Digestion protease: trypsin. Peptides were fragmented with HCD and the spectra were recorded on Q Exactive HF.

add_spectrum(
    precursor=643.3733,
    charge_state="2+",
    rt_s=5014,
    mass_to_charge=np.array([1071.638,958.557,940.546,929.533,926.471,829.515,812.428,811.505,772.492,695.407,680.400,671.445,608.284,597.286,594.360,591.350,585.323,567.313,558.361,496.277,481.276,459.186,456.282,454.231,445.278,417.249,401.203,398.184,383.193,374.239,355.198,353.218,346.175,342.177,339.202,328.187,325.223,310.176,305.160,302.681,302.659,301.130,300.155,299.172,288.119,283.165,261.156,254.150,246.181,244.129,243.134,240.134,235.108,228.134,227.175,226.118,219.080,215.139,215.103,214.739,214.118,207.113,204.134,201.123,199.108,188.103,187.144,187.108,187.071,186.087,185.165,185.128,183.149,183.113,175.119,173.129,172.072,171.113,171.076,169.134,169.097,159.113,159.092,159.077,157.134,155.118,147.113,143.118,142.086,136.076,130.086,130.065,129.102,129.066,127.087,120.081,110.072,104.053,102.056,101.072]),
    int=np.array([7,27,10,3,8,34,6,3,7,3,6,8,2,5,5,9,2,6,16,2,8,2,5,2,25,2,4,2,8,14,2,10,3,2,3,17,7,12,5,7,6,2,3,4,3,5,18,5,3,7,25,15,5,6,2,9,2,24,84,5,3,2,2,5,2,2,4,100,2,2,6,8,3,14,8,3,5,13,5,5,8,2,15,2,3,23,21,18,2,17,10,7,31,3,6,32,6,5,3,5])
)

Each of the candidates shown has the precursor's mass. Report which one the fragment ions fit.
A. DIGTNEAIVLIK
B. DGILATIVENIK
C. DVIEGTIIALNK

Answer: C (DVIEGTIIALNK). b and y ions matched to peaks: 1 for A, 2 for B and 12 for C.

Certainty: 99%
Labelled peaks: 187.108 is a(2), 215.103 is b(2), 829.515 is y(8), 129.102 is y(1)-H2O, 958.557 is y(9), 243.134 is internal IE, 445.278 is y(4), 215.139 is internal TI, 147.113 is y(1), 261.156 is y(2), 328.187 is b(3), 558.361 is y(5), 374.239 is y(3), 310.176 is b(3)-H2O, 940.546 is y(9)-H2O, 130.086 is y(1)-NH3, 671.445 is y(6), 185.128 is internal IA, 1071.638 is y(10), 244.129 is y(2)-NH3, 772.492 is y(7), 228.134 is internal LN, 597.286 is b(6)-H2O, 299.172 is internal ALN, 401.203 is internal IEGT, 187.144 is internal TI-CO, 157.134 is internal IA-CO, 102.056 is immonium E, 288.119 is internal EGT, 811.505 is y(8)-H2O, 300.155 is internal IEG, 187.071 is internal EG, 159.077 is internal GT, 227.175 is internal II